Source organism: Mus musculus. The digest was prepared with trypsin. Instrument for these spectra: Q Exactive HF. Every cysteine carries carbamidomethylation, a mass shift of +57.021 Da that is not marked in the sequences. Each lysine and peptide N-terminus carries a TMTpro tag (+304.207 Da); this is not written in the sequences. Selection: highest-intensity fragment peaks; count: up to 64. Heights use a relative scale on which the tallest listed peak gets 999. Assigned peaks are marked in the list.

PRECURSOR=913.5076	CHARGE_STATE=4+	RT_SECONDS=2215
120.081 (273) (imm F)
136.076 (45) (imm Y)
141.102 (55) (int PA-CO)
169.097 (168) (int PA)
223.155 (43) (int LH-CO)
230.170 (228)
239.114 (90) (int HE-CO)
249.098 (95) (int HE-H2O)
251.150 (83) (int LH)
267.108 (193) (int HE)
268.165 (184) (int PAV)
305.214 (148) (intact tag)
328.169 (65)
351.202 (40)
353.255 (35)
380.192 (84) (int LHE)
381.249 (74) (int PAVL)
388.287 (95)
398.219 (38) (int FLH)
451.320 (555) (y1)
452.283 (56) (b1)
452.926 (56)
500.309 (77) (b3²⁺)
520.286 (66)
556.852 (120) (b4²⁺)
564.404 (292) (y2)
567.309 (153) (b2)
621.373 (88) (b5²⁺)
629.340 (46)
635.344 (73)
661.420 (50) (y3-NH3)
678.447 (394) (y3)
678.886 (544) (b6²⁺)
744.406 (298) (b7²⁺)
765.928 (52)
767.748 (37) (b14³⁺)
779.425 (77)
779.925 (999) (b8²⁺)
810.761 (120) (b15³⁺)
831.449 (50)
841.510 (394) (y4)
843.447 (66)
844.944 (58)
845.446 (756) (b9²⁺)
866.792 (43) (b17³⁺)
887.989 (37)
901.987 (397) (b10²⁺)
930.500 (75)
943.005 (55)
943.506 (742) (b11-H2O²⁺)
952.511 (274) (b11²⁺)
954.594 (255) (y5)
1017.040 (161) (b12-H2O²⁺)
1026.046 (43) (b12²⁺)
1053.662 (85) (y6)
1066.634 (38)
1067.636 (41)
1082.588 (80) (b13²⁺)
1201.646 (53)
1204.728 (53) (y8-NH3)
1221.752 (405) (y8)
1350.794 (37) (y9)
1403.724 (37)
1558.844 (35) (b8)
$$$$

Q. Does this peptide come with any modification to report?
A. None.

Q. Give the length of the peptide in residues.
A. Peptide length = 23 residues.

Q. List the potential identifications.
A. FDKIEDMAMLTFLHEPAVLYNLK
Certainty: 0.99

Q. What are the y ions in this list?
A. y1, y2, y3, y4, y5, y6, y8 and y9.

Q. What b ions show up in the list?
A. b1, b2, b3, b4, b5, b6, b7, b8, b9, b10, b11, b12, b13, b14, b15 and b17.